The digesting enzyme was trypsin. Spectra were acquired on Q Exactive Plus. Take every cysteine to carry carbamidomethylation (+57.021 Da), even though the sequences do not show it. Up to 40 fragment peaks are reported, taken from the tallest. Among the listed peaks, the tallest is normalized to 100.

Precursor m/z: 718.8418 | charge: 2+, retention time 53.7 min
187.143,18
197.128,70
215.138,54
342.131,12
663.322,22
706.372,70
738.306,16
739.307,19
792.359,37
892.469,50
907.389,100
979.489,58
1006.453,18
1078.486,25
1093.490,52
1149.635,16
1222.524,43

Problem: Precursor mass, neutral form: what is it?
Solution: 1435.669 Da, i.e. (m/z − 1.00728) × 2.

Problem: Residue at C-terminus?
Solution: R (arginine).

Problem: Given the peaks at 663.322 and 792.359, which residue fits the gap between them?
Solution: The two peaks differ by 129.037; this matches glutamate (E), residue mass 129.043.

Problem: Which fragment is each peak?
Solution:
  663.322 y5
  792.359 y6
  907.389 y7
  1006.453 y8
  1093.490 y9
  1222.524 y10
  215.138 b2
  197.128 b2-H2O
  187.143 a2

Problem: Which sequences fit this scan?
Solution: LTESVDESCIQR (0.90)

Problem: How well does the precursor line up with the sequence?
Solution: The m/z should be 718.8379 in theory, so the error is +5.4 ppm.

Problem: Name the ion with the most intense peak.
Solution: The peak at m/z 907.389 comes from y7, that is, the last 7 residues (DESCIQR), charge 1+.